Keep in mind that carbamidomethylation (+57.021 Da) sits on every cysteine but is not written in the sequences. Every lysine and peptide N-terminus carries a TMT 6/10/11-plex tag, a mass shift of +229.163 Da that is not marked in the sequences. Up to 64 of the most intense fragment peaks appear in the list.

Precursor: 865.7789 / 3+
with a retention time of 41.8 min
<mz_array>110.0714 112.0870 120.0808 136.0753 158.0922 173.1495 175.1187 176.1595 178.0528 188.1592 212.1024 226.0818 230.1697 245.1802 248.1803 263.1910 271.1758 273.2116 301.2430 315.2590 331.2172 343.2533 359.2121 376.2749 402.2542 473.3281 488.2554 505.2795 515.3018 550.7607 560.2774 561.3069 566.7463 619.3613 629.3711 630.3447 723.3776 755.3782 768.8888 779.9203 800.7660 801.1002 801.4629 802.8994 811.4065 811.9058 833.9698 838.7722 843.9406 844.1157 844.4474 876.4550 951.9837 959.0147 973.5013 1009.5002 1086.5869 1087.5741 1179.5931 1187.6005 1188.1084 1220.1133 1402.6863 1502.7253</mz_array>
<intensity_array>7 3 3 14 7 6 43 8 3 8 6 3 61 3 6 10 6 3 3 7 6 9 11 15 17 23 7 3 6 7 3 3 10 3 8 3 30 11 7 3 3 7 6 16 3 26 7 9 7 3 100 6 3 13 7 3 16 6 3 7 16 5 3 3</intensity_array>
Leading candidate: EETM[Oxidation]KTEADLQSENQVLR
ID confidence: 90%
Modifications: oxidation on M4; Formula: C102[13C]8H185N27[15N]2O40S; Calculated monoisotopic mass: 2594.3263 Da; Share of listed intensity explained: 43%; Bonds covered: 7 of 17; Taxon: Mus musculus; Order not fixed by the main ion series: T3-K5, T6-D9, Q11-E13, N14-L17
Peak labels: 112.09 = imm(R-NH3), 158.09 = y1-NH3, 175.12 = y1, 230.17 = intact tag, 271.18 = y2-NH3, 331.22 = a1, 359.21 = b1, 488.26 = b2, 561.31 = a3, 629.37 = y5, 755.38 = b9^2, 844.45 = prec-CH4SO^3, 973.50 = y8, 1086.59 = y9, 1502.73 = y13

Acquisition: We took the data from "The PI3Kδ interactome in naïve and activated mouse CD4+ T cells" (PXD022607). The sample was obtained from Mus musculus. Experimental condition: material: CD4+ T cell blasts; extract: streptavidin affinity purification; mixed: p110δ-AviTag vs control pull-down, unstimulated vs TCR-stimulated. Digestion protease: trypsin. Instrument: Q Exactive Plus (fragmentation by HCD).